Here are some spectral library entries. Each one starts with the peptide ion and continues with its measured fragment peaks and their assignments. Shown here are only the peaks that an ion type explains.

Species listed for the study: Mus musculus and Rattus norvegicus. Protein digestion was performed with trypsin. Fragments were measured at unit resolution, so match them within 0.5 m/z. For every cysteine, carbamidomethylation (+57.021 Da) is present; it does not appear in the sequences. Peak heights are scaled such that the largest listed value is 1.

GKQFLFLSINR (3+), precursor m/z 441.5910
289.1=0.137 "y2+"
301.7=0.156 "y5++"
361.2=0.136 "b6++"
375.2=0.131 "y6++"
402.3=0.269 "y3+"
489.3=1.000 "y4+"
574.4=0.171 "b5+"
602.3=0.274 "y5+"
721.4=0.232 "b6+"
Assignment confidence: confident, 99%

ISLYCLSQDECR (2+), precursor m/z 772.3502
335.1=0.081 "y2+"
464.2=0.111 "y3+"
579.2=0.261 "y4+"
615.7=0.166 "y9++"
619.2=0.137 "b5-H2O+"
637.2=0.136 "b5+"
672.3=0.110 "y10++"
707.3=0.279 "y5+"
732.3=0.195 "b6-H2O+"
794.3=1.000 "y6+"
907.4=0.478 "y7+"
965.6=0.086 "b8+"
1050.5=0.067 "y8-NH3+"
1067.5=0.562 "y8+"
1230.4=0.242 "y9+"
Assignment confidence: confident, 99%

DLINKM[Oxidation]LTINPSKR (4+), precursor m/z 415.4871
201.1=0.130 "a2+"
440.0=0.252 "y11+++"
456.4=0.081 "b4+"
477.7=1.000 "y12+++"
487.5=0.026 "y4+"
495.8=0.141 "b13+++"
Assignment confidence: confident, 99%